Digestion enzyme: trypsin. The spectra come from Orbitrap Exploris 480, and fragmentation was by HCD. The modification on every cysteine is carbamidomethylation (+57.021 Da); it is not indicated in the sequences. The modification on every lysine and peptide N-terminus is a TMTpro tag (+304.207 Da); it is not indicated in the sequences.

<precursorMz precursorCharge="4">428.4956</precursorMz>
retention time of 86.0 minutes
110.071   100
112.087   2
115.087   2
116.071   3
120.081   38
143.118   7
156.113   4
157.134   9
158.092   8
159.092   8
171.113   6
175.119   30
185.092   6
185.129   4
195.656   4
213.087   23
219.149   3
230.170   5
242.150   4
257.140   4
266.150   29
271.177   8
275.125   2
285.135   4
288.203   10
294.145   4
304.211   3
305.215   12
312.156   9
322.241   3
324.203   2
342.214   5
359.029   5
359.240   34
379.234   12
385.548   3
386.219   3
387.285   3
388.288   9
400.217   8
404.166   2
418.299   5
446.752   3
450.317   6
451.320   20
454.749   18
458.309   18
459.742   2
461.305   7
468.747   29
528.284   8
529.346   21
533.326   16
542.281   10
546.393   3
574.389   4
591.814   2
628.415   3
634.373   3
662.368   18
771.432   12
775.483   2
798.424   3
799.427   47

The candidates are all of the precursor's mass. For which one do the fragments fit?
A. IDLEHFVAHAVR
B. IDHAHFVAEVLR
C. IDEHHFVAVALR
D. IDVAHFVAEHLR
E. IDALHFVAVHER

Answer: C, IDEHHFVAVALR.

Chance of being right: 0.99
Ions assigned: 110.071 immonium H, 799.427 b4, 120.081 immonium F, 359.240 y3, 175.119 y1, 468.747 b5++, 529.346 y5, 458.309 y4, 662.368 b3, 533.326 b2, 305.215 cleaved tag, 771.432 a4, 542.281 b6++, 288.203 y2, 157.134 int(AL-CO), 400.217 b4++, 271.177 y2-NH3, 158.092 y1-NH3, 143.118 int(VA-CO), 171.113 int(VA), 418.299 b1, 342.214 y3-NH3, 257.140 int(HF-CO), 185.129 int(AL), 242.150 int(AVA), 285.135 int(HF), 634.373 a3, 628.415 y6, 275.125 int(HH), 591.814 b7++, 404.166 int(EHH), 112.087 immonium R-NH3, 775.483 y7, 459.742 b5-H2O++